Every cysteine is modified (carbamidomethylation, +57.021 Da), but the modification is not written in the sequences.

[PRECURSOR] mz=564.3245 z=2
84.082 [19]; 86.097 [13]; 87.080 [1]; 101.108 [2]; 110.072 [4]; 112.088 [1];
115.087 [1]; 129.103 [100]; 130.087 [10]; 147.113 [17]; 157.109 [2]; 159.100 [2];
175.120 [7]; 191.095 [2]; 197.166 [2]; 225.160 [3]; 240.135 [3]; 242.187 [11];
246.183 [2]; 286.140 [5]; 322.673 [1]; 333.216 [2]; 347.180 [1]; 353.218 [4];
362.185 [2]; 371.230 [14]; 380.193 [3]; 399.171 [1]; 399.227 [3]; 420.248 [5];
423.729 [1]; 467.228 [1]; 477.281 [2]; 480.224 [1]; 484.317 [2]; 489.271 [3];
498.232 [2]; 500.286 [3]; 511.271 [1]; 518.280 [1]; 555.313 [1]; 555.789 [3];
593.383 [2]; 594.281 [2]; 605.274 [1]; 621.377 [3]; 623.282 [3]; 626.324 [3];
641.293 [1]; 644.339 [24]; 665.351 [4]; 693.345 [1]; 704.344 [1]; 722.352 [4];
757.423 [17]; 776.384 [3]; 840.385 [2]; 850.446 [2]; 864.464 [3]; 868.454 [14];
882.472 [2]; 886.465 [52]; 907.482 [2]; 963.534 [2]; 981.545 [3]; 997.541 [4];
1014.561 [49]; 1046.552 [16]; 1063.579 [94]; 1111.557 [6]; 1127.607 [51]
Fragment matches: 147.113 (y1+), 246.183 (y2+), 333.216 (y3+), 420.248 (y4+), 644.339 (y6+), 322.673 (y6++), 757.423 (y7+), 886.465 (y8+), 1014.561 (y9+), 242.187 (b2+), 371.230 (b3+), 484.317 (b4+), 621.377 (b5+), 882.472 (b8+), 981.545 (b9+), 129.103 (y1-H2O+), 130.087 (y1-NH3+), 489.271 (y5-H2O+), 626.324 (y6-H2O+), 868.454 (y8-H2O+), 997.541 (y9-NH3+), 225.160 (b2-NH3+), 353.218 (b3-H2O+), 864.464 (b8-H2O+), 963.534 (b9-H2O+), 593.383 (a5+), 362.185 (internal-EIH-H2O), 380.193 (internal-EIH), 467.228 (internal-EIHS), 84.082 (imm K-NH3), 86.097 (imm L/I), 101.108 (imm K), 110.072 (imm H)
ID: LKEIHSSSVK, 0.99
Modified residues: none
Chemical formula: C49H86N14O16
Calculated mass: 1126.6346 Da
Precursor mass error: -0.2 ppm
Explained intensity: 62%
Bonds covered: 9 of 9
Protein match: Bacterial proteasome activator (SRIMR7_20035, A0ABY3Z2E5)
Order taken from the database: none

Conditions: In terms of species, the sample is from Streptomyces rimosus subsp. rimosus. Experimental condition: material: cells. Enzyme used for proteolysis: trypsin. Instrument: Q Exactive HF. The software merged each recognised isotope cluster into one peak at charge 1.